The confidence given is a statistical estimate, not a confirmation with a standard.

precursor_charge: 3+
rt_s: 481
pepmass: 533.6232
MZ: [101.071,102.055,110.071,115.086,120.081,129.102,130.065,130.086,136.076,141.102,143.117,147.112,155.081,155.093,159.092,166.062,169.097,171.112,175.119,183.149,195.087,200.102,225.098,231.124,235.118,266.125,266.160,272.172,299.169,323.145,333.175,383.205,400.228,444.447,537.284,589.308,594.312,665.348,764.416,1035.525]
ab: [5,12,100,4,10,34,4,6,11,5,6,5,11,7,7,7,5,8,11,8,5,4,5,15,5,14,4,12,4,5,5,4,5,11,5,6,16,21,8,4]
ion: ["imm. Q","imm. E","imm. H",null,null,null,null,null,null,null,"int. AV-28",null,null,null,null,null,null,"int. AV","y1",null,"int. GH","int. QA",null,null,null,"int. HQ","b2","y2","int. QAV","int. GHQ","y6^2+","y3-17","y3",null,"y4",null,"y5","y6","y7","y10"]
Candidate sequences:
* KHQAVAAEVAGHQPR (confident, 99%)
PTMs: none | Share of listed intensity explained: 61% | Cleavages seen: 9 of 14 | Precursor neutral mass: 1597.848 Da | Order not shown by the fragments: K1-H2, Q3-V5, A6-E8

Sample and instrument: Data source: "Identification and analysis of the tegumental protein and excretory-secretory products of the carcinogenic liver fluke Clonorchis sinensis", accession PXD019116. The study's record names Rattus norvegicus and Clonorchis sinensis. Sample details: time: adult stage. The proteins had been digested by trypsin. Spectra were acquired on LTQ Orbitrap Elite.